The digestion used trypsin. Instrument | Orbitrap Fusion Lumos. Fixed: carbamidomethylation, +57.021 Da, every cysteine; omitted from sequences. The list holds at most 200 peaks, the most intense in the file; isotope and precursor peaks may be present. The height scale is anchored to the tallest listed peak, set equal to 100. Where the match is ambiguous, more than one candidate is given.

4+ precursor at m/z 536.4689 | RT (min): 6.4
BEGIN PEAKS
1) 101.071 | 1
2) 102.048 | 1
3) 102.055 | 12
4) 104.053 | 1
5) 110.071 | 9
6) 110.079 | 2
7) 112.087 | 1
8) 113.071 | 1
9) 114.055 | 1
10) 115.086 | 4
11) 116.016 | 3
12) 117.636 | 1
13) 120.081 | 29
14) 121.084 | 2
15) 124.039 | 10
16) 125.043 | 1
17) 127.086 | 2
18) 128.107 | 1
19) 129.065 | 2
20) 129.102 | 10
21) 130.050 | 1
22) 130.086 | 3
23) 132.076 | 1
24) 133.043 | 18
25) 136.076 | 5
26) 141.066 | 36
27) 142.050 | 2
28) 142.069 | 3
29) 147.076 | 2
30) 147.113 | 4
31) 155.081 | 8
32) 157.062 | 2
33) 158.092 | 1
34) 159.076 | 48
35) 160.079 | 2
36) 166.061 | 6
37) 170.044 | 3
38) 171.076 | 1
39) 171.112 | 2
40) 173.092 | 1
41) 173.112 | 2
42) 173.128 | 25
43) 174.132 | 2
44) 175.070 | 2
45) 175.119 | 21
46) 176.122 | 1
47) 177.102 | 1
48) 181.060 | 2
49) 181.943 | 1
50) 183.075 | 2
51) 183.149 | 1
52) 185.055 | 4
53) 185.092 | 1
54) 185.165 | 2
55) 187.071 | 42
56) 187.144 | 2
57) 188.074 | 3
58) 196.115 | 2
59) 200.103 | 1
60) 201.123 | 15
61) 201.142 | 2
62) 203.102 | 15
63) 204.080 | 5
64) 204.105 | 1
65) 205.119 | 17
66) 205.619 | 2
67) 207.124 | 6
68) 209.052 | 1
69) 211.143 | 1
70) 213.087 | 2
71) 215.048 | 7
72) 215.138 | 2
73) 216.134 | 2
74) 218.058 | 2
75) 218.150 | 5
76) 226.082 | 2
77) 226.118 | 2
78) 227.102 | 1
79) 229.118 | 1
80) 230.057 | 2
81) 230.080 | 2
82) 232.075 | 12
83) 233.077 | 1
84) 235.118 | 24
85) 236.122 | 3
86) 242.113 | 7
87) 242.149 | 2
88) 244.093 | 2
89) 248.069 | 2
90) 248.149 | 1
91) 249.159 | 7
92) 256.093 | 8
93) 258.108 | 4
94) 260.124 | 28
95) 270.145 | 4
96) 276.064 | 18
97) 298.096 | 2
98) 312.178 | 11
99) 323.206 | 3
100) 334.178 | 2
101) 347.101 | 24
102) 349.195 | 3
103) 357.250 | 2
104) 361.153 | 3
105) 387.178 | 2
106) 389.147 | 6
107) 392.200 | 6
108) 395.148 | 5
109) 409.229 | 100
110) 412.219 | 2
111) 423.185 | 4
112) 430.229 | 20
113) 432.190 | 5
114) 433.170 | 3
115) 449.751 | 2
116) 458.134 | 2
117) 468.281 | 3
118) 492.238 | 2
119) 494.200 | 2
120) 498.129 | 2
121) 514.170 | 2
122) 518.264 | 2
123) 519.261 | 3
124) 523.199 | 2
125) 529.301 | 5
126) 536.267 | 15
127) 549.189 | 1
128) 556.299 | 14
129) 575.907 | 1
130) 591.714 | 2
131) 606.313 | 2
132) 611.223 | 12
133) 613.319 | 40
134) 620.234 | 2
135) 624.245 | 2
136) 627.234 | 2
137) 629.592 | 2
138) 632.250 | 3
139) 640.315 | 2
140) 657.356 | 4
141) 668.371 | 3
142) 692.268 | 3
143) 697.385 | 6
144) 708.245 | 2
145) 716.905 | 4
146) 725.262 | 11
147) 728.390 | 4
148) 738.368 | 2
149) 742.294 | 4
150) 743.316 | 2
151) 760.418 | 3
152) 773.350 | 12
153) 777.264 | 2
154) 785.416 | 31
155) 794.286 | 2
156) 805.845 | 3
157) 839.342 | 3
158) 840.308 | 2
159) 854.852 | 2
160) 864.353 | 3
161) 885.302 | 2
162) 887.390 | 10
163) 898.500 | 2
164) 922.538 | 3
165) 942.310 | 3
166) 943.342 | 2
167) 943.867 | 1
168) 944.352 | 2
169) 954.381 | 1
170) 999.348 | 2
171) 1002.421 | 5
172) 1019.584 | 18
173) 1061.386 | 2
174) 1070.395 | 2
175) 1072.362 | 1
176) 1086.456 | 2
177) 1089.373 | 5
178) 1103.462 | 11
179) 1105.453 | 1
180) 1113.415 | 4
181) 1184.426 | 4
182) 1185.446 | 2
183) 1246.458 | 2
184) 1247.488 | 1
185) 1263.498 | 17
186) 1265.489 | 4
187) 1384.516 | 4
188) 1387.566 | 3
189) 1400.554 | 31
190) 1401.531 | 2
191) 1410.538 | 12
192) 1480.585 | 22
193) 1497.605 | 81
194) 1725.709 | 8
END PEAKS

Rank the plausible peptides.
GEACDIPHCTDNCGFPHR
Posterior probability: 99%

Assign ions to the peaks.
102.055 → E immonium
110.071 → H immonium
112.087 → R-17 immonium
120.081 → F immonium
121.084 → F immonium 13C
133.043 → C(cam) immonium
158.092 → y1-17
159.076 → a2
160.079 → a2 13C
175.119 → y1
176.122 → y1 13C
183.149 → int. IP-28
187.071 → b2
188.074 → b2 13C
201.123 → int. DI-28
204.080 → int. AC-28
205.119 → y3(2+)
205.619 → y3(2+) 13C
207.124 → int. PH-28
211.143 → int. IP
218.058 → int. CG
229.118 → int. DI
232.075 → int. AC
233.077 → int. AC 13C
235.118 → int. PH
236.122 → int. PH 13C
248.069 → int. CD-28
258.108 → b3
276.064 → int. CD
298.096 → int. HC
312.178 → y2
347.101 → int. ACD
387.178 → y6(2+)
389.147 → int. CDI
392.200 → y3-17
395.148 → int. PHC
409.229 → y3
514.170 → int. HCTD
556.299 → y4
575.907 → y14(3+)
611.223 → int. PHCTD
613.319 → y5
632.250 → y10(2+)
692.268 → y11-17(2+)
725.262 → int. PHCTDN
773.350 → y6
794.286 → b14(2+)
805.845 → y13(2+)
854.852 → y14-17(2+)
887.390 → y7
1002.421 → y8
1103.462 → y9
1263.498 → y10
1400.554 → y11
1480.585 → y12-17
1497.605 → y12
1725.709 → y14

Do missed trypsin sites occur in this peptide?
No missed cleavages.

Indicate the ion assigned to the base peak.
The peak at m/z 409.229 is y3: the last 3 residues (PHR), charge 1+.

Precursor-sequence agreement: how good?
By calculation the m/z is 536.4689, which means an error of 0.0 ppm.

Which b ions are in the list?
b2, b3 and b14.